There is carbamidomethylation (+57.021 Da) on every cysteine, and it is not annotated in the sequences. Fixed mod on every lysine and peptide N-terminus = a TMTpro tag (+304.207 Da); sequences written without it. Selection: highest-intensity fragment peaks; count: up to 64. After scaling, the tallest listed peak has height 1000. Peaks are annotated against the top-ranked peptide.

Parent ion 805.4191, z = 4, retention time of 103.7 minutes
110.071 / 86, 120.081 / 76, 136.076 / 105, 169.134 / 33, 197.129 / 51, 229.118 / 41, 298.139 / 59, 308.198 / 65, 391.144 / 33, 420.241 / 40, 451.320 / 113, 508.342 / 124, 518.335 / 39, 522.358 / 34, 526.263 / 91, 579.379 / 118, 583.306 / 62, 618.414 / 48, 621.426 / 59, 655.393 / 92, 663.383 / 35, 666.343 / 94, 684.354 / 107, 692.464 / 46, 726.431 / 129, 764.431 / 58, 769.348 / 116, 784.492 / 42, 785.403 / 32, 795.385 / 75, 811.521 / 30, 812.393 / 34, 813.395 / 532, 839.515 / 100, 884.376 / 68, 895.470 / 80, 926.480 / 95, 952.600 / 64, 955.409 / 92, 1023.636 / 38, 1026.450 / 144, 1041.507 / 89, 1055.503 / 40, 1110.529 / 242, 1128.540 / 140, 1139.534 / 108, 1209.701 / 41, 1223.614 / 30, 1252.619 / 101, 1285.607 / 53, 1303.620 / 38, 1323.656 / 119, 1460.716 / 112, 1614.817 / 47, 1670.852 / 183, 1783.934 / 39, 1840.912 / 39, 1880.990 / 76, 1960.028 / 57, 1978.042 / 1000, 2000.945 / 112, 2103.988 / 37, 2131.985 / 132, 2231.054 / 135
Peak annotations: y4 526.26; y6 +QD 769.35; y7 +D 884.38; y8 +A 955.41; y9 +A 1026.45; y10 +L 1139.53; y11 +L 1252.62; y12 +A 1323.66; y13 +H 1460.72; y15 +PL 1670.85; y16 +L 1783.93; y17 +P 1880.99; y18 +P 1978.04; b1 +D 420.24; b2 +Y 583.31; b3 +T 684.35; b4 +E 813.40; b5 +I 926.48; b6 +D 1041.51; b7 +S 1128.54; y18-H2O 1960.03; b3-H2O 666.34; b4-H2O 795.39; b7-H2O 1110.53; b8-H2O 1223.61; a4 785.40; ID internal 229.12; IPP internal 308.20; PPLPL internal 518.34; PPLPLH internal 655.39; Imm-H 110.07; Imm-Y 136.08
Rank 1: DYTEIDSIPPLPLHALLAADQDTSYR (very high, 99%)
Chemical formula: C138[13C]7H225N33[15N]2O47 | Theoretical neutral mass: 3217.6468 Da | Precursor error: +0.2 ppm | Share of listed intensity explained: 67% | Bonds covered: 20 of 25 | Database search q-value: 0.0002 | Protein: Dmx-like 2 (Dmxl2, F1M3W5) | Precursor neutral mass: 3217.647 Da | Residues whose order the peaks leave open: P12-L13, Q21-D22, T23-R26

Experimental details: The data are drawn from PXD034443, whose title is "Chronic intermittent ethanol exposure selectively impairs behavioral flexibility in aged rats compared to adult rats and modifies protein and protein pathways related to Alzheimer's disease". The sample comes from Rattus norvegicus. Recorded for this sample: material: hippocampus; time: young adult (8 weeks old at start); tmt mix: ethanol gavage and water gavage rats; fraction: 2. Proteins were proteolysed with trypsin. MS/MS acquired on Q Exactive HF.